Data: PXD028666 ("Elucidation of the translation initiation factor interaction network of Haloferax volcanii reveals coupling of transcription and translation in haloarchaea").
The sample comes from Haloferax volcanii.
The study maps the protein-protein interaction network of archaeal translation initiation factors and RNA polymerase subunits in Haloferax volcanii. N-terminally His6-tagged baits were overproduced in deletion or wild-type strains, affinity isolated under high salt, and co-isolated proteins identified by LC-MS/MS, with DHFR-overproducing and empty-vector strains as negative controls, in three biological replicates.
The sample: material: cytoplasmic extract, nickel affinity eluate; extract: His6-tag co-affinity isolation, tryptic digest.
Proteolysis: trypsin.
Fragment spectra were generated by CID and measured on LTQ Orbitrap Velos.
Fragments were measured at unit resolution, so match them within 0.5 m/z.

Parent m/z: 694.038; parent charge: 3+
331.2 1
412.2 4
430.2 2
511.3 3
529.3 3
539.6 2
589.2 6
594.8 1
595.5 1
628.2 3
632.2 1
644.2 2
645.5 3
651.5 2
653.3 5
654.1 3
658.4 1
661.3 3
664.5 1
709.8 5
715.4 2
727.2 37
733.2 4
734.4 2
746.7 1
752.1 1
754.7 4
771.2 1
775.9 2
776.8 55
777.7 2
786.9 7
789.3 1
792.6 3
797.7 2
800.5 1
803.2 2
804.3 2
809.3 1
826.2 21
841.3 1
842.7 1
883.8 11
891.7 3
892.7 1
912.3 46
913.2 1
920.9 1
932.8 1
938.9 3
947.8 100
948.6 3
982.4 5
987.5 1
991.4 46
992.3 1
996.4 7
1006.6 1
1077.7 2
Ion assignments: y6 at 645.5 | y7 +F at 792.6 | y8 +V at 891.7 | y10++ +AD at 539.6 | y11++ +V at 589.2 | y12++ +E at 653.3 | y13++ +F at 727.2 | y14++ +V at 776.8 | y15++ +V at 826.2 | y16++ +D at 883.8 | y17++ +G at 912.3 | y18++ +A at 947.8 | y19++ +S at 991.4 | y19+++ at 661.3 | b6 at 529.3 | b5-H2O at 412.2 | b6-H2O at 511.3 | y8 isotope at 892.7
Potential peptides:
1) VSAGDVVFEVADVFGTLKAR (99%)
PTMs: none; Bonds covered: 13 of 19; Protein match: Succinylglutamate desuccinylase/aspartoacylase family protein (JK351_07205, A0A8T5CKY7); Position in protein: 265-284; Organism: Haloferax volcanii; Observed mass: 2079.092 Da; Stretches of unproven order: A11-D12, G15-R20